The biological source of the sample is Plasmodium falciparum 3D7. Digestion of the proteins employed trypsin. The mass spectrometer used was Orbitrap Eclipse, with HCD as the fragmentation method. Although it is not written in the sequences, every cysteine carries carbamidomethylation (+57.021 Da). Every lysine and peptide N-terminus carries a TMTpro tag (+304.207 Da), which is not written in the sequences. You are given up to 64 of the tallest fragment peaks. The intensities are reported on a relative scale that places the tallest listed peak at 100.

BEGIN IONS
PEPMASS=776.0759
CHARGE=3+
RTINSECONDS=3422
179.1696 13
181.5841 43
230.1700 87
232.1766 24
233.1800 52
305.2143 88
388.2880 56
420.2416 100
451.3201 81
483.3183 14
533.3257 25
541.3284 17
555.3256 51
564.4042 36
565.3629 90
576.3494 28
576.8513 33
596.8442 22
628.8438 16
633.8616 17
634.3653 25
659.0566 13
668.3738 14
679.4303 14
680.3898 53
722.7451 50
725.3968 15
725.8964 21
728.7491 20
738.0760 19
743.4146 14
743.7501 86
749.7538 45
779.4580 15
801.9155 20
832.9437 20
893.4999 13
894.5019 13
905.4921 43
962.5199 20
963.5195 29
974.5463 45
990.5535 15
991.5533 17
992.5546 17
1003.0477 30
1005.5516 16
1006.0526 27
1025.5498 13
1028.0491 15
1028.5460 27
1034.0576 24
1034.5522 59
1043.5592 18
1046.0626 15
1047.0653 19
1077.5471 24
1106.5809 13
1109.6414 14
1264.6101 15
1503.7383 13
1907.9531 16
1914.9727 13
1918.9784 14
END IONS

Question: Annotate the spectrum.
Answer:
- 305.2143: intact tag
- 420.2416: b(1)+
- 451.3201: y(1)+
- 483.3183: b(3)++
- 533.3257: b(2)+
- 565.3629: y(2)+
- 576.3494: b(5)++
- 576.8513: b(5)++ M+1
- 633.8616: b(6)++
- 634.3653: b(6)++ M+1
- 668.3738: b(7)-H3PO4++
- 680.3898: y(3)+
- 725.3968: b(8)-H3PO4++
- 725.8964: b(8)-H3PO4++ M+1
- 743.4146: parent-H3PO4+++
- 779.4580: y(4)+
- 893.4999: y(5)+
- 894.5019: y(5)+ M+1
- 962.5199: y(6)-H3PO4+
- 1077.5471: y(7)-H3PO4+

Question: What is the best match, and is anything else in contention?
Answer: DIKADDS(+79.97)NVDNK - near certain

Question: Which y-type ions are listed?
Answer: y1, y2, y3, y4 and y5.

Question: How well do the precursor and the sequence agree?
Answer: theoretical_mz=776.0751; error=+1.0 ppm.